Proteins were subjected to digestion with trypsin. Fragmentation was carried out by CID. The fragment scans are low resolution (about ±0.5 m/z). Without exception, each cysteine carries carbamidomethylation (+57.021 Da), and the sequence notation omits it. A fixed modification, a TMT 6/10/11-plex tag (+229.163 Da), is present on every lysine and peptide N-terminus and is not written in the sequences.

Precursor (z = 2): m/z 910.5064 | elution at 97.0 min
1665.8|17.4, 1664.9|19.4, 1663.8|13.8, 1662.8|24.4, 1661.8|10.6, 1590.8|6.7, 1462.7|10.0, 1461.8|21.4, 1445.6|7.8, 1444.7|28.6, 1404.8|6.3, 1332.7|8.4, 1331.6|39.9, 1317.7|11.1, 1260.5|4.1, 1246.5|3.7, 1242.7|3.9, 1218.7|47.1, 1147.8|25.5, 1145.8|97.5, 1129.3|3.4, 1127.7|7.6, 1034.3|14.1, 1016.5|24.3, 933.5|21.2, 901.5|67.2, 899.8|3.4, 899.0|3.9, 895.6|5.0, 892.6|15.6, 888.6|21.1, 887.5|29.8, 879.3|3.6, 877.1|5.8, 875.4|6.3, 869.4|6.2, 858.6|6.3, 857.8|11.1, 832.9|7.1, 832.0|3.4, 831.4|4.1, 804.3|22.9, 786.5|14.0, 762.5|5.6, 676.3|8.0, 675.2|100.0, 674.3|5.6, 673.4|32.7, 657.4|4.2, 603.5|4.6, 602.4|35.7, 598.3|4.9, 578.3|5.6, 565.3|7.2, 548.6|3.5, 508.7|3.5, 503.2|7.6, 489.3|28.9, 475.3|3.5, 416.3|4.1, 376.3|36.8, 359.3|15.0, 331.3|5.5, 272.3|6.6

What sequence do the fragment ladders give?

The precursor, m/z 910.5064 with charge state 2+, has neutral mass 1818.998 Da.

y-ion series, C-terminus onward, starting at 19.018 (water plus a proton):
y1 376.3: +357.3 = K(+229.16)
y2 489.3: +113.0 = L/I
y3 602.4: +113.1 = L/I
y4 673.4: +71.0 = A
y5 786.5: +113.1 = L/I
y6 887.5: +101.0 = T
y7 1016.5: +129.0 = E
y8 1145.8: +129.3 = E
y9 1260.5: +114.7 = D
y10 1317.7: +57.2 = G
y11 1404.8: +87.1 = S
y12 1461.8: +57.0 = G
What remains between the final y ion and the whole peptide (MH+)? 358.2 = E with the terminal +229.16

b series read N-terminus first; origin at a proton (1.007):
b1 359.3: +358.3 = E with the terminal +229.16
b2 416.3: +57.0 = G
b3 503.2: +86.9 = S
b5 675.2: +172.0 = perhaps A + T, or D + G (order unknown)
b6 804.3: +129.1 = E
b7 933.5: +129.2 = E
b8 1034.3: +100.8 = T
b10 1218.7: +184.4 = perhaps A + L/I, or P + S (order unknown)
b11 1331.6: +112.9 = L/I
b12 1444.7: +113.1 = L/I
Going from the last b ion to the whole peptide (MH+ minus water): 357.3 = K(+229.16)

The sequence assigned to this spectrum is EGSGDEETLALLK, and its computed mass is 1818.998 Da. Telling L from I takes more than these masses.

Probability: 0.99
Ions assigned: a1+ 331.3 | b1+ 359.3 | y1+ 376.3 | b2+ 416.3 | a3+ 475.3 | y2+ 489.3 | b3+ 503.2 | y7++ 508.7 | y3+ 602.4 | y3+ 13C 603.5 | b5-H2O+ 657.4 | y4+ 673.4 | y4+ 13C 674.3 | b5+ 675.2 | b5+ 13C 676.3 | y5+ 786.5 | b6+ 804.3 | y6+ 887.5 | y6+ 13C 888.6 | precursor-H2O++ 901.5 | b7+ 933.5 | y7+ 1016.5 | b8+ 1034.3 | y8-H2O+ 1127.7 | y8+ 1145.8 | b10+ 1218.7 | y9-H2O+ 1242.7 | y9+ 1260.5 | y10+ 1317.7 | b11+ 1331.6 | b11+ 13C 1332.7 | y11+ 1404.8 | b12+ 1444.7 | b12+ 13C 1445.6 | y12+ 1461.8 | y12+ 13C 1462.7